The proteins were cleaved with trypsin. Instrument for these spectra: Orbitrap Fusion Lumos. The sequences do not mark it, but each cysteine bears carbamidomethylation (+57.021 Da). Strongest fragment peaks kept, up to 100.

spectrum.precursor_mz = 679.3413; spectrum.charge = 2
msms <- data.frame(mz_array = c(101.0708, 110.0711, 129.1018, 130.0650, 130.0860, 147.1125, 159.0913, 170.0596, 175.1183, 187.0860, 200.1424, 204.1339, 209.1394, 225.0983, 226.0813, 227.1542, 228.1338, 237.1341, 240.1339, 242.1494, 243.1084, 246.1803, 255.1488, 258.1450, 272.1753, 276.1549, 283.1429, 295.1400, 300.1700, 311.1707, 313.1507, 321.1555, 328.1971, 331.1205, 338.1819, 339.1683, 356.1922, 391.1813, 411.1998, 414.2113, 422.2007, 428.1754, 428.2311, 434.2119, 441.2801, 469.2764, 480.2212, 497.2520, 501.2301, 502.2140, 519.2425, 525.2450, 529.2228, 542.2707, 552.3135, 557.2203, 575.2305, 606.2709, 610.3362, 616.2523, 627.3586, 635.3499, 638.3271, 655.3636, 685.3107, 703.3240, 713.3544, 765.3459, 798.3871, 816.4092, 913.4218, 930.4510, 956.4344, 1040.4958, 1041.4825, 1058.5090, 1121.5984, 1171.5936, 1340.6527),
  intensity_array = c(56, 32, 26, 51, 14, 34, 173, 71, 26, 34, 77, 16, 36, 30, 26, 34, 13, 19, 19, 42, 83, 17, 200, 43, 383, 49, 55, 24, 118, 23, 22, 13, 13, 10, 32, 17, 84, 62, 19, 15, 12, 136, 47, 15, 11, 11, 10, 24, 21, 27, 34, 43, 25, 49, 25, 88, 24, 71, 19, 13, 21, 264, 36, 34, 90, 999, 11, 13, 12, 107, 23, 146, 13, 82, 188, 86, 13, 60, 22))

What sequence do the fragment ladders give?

The precursor appears at m/z 679.3413 with charge 2+; its neutral mass is 1356.668 Da.

The y-ion series, read from the C-terminus, with a start of 19.018 (water plus a proton):
y1 147.1125: +128.0947 = K
y2 276.1549: +129.0424 = E
y3 391.1813: +115.0264 = D
y4 519.2425: +128.0612 = Q
y5 606.2709: +87.0284 = S
y6 703.3240: +97.0531 = P
y7 816.4092: +113.0852 = L/I
y8 930.4510: +114.0418 = N
y9 1058.5090: +128.0580 = Q
y10 1171.5936: +113.0846 = L/I
Last y -> MH+ (whole peptide): 186.08 = W

b-ion series, N-terminus onward, starting at 1.007 (a proton):
b2 300.1700: +299.1627 = tentatively L/I + W, order unknown
b3 428.2311: +128.0611 = Q
b4 542.2707: +114.0396 = N

The match is WLQNIPSQDEK (calculated mass 1356.667 Da). Telling L from I takes more than these masses.

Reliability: high, 99%
Peak identities:
| m/z | ion |
|---|---|
| 703.3240 | y6 |
| 272.1753 | a2 |
| 1041.4825 | y9-17 |
| 159.0913 | W immonium |
| 930.4510 | y8 |
| 428.1754 | int. PSQD |
| 300.1700 | b2 |
| 816.4092 | y7 |
| 685.3107 | y6-18 |
| 557.2203 | int. PSQDE |
| 1058.5090 | y9 |
| 356.1922 | int. LQN |
| 243.1084 | int. QN |
| 1040.4958 | y9-18 |
| 606.2709 | y5 |
| 391.1813 | y3 |
| 1171.5936 | y10 |
| 101.0708 | Q immonium |
| 276.1549 | y2 |
| 542.2707 | b4 |
| 428.2311 | b3 |
| 525.2450 | b4-17 |
| 258.1450 | y2-18 |
| 242.1494 | int. LQ |
| 638.3271 | b5-17 |
| 147.1125 | y1 |
| 519.2425 | y4 |
| 502.2140 | y4-17 |
| 129.1018 | y1-18 |
| 295.1400 | int. PSQ-18 |
| 913.4218 | y8-17 |
| 313.1507 | int. PSQ |
| 501.2301 | y4-18 |
| 411.1998 | b3-17 |
| 130.0860 | y1-17 |
| 228.1338 | int. NI |
| 469.2764 | int. LQNI |